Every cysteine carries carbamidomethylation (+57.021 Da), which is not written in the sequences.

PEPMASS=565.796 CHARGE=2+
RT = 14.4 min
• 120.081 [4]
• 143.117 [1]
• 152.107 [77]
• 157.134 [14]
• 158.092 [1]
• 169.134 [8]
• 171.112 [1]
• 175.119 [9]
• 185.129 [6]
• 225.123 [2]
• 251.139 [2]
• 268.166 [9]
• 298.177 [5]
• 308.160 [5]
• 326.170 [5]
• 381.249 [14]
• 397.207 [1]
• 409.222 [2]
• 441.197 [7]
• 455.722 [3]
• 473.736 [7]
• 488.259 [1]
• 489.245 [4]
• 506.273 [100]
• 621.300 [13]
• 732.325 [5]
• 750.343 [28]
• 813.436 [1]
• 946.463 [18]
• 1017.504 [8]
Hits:
  LAK(+68.03)EDPSFR (confidence 99%)
PTMs: crotonylation on K3
Theoretical neutral mass: 1129.5768 Da
Bonds covered: 7 of 8
From protein: Elongation factor G (fusA, P0A6N0)
Protein positions: 438-446
Measured neutral mass: 1129.577 Da
Residues the ladder does not order: S7-F8
Peak identities: 506.273 y4, 750.343 y6, 946.463 y7, 157.134 a2, 381.249 b3, 621.300 y5, 175.119 y1, 268.166 int. AK(+68.03), 1017.504 y8, 441.197 int. K(+68.03)ED, 473.736 y7++, 185.129 b2, 326.170 int. K(+68.03)E, 298.177 int. K(+68.03)E-CO, 732.325 y6-H2O, 308.160 int. K(+68.03)E-H2O, 120.081 imm. F, 489.245 y4-NH3, 409.222 y3, 397.207 int. AK(+68.03)E, 488.259 y4-H2O, 158.092 y1-NH3

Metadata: The sample analysed here came from Escherichia coli. Experimental condition: material: whole-cell protein; genotype: wild type; extract: crotonyl-lysine peptide enrichment. Proteins were digested with trypsin. For these measurements the instrument was Q Exactive and fragmentation was done by HCD.